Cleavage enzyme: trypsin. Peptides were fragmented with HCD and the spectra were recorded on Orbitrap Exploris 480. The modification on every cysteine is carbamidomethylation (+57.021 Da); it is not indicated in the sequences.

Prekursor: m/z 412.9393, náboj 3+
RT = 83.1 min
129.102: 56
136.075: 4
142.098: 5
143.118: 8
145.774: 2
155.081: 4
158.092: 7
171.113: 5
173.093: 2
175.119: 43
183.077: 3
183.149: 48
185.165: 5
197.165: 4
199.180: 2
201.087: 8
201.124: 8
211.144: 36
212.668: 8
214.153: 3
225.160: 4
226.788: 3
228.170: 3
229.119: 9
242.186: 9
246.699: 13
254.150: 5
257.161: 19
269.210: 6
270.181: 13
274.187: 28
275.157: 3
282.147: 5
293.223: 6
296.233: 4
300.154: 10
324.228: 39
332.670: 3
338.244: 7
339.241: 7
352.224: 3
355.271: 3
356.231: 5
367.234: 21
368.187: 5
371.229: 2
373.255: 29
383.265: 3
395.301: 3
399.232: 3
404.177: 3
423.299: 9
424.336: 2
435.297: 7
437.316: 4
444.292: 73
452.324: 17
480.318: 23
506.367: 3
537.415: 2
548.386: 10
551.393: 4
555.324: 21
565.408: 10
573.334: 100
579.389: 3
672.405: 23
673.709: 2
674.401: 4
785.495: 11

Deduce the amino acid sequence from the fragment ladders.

A neutral mass of 1235.796 Da follows from the precursor at m/z 412.9393 with charge 3+.

Reading from the C-terminal end, the y series starts at water plus a proton (19.018):
y1 175.119: +156.101 = R
y2 274.187: +99.068 = V
y3 373.255: +99.068 = V
y4 444.292: +71.037 = A
y5 573.334: +129.042 = E
y6 672.405: +99.071 = V
y7 785.495: +113.090 = L/I
The whole peptide (MH+) lies 451.31 above the last y ion, matching residues left unassigned

The b series is read from the N-terminus and starts from a proton (1.007):
b2 242.186: +241.179 = a mass that would fit K + L/I
b3 339.241: +97.055 = P
b4 452.324: +113.083 = L/I
b5 565.408: +113.084 = L/I

Reading, N- to C-terminus: [241.179 Da]PLLVEAVVR (unresolved stretches are given as masses). L stands for leucine or isoleucine, which have the same mass.

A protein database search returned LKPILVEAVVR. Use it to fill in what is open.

The gap of 241.179 is LK, calculated 241.179.
Calculated mass 1235.797 Da; observed 1235.796 Da.

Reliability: 99%
Peak annotations:
143.118: internal AV-CO
158.092: y1-NH3+
171.113: internal AV
173.093: internal EA-CO
175.119: y1+
183.077: internal EA-H2O
183.149: internal PI-CO
201.087: internal EA
201.124: internal VE-CO
211.144: internal PI
225.160: b2-NH3+
229.119: internal VE
242.186: b2+
257.161: y2-NH3+
270.181: internal AVV
274.187: y2+
282.147: internal VEA-H2O
300.154: internal VEA
324.228: b6-NH3++
339.241: b3+
356.231: y3-NH3+
373.255: y3+
423.299: internal PILV
435.297: b4-NH3+
444.292: y4+
452.324: b4+
537.415: a5+
548.386: b5-NH3+
555.324: y5-H2O+
565.408: b5+
573.334: y5+
672.405: y6+
785.495: y7+